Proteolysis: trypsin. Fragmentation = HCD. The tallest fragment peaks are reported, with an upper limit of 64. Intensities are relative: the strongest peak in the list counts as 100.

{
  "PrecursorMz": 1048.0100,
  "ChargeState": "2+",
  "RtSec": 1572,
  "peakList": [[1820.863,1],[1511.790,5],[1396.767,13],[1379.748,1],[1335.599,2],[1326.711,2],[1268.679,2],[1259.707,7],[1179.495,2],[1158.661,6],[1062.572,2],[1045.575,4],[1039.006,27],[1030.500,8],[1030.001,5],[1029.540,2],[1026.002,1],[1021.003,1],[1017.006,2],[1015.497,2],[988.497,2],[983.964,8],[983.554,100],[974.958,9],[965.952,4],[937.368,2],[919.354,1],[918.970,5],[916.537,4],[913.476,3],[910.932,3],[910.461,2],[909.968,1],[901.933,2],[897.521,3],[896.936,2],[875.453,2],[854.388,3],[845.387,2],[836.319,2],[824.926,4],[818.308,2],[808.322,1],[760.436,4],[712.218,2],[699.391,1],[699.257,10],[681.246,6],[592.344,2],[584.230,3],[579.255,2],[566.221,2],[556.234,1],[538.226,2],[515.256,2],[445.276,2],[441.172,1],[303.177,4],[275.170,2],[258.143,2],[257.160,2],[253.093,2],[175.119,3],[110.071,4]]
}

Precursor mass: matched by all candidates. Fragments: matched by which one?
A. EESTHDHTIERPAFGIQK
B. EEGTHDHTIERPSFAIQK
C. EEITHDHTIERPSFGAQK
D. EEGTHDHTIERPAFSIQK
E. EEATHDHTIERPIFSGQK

Candidate A.

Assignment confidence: firm, 99%
Peak labels: 1039.01 [precursor-H2O++], 1396.77 [y12], 699.26 [b6], 974.96 [b17++], 1259.71 [y11], 681.25 [b6-H2O], 1158.66 [y10], 1511.79 [y13], 918.97 [y16++], 760.44 [y7], 916.54 [y8], 965.95 [b17-H2O++], 1045.58 [y9], 110.07 [imm. H], 824.93 [y14++], 910.93 [b16++], 584.23 [b5], 854.39 [b15++], 875.45 [y15++], 253.09 [internal HD], 910.46 [y16-NH3++], 445.28 [y4], 1335.60 [b11], 258.14 [y2-NH3], 836.32 [b7], 1179.50 [b10], 566.22 [b5-H2O], 592.34 [y5], 845.39 [b15-H2O++], 901.93 [b16-H2O++], 257.16 [y2-H2O], 818.31 [b7-H2O], 937.37 [b8], 275.17 [y2], 909.97 [y16-H2O++], 808.32 [a7], 441.17 [internal STHD], 919.35 [b8-H2O], 556.23 [a5], 1820.86 [b16], 1379.75 [y12-NH3]